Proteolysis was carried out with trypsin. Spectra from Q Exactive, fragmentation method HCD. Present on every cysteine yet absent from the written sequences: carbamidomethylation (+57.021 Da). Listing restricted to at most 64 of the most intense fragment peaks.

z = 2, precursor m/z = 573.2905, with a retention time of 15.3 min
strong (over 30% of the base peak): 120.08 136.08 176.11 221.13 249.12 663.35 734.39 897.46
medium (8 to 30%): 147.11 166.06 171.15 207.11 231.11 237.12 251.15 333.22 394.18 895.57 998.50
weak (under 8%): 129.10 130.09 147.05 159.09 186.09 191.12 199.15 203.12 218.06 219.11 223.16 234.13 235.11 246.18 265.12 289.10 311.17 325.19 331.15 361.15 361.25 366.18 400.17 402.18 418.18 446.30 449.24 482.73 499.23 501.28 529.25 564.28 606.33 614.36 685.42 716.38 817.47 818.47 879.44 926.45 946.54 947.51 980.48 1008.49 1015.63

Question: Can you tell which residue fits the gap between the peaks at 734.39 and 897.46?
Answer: Peak-to-peak difference 163.07; matches tyrosine (Y), residue mass 163.06.

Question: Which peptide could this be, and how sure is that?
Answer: FTYAGCLSVK
Confidence: 99%

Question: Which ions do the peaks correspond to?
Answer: F immonium at 120.08 | y1-H2O at 129.10 | y1-NH3 at 130.09 | Y immonium at 136.08 | y1 at 147.11 | internal YA-CO at 207.11 | internal GC at 218.06 | a2 at 221.13 | b2-H2O at 231.11 | internal YA at 235.11 | internal TY-CO at 237.12 | y2 at 246.18 | b2 at 249.12 | internal TY at 265.12 | internal AGC at 289.10 | internal GCL at 331.15 | y3 at 333.22 | internal CLS at 361.15 | b3-H2O at 394.18 | internal AGCL at 402.18 | y4 at 446.30 | y8^2 at 449.24 | prec-H2O^2 at 564.28 | y5 at 606.33 | y6 at 663.35 | y7-H2O at 716.38 | y7 at 734.39 | y8-H2O at 879.44 | y8 at 897.46 | y9 at 998.50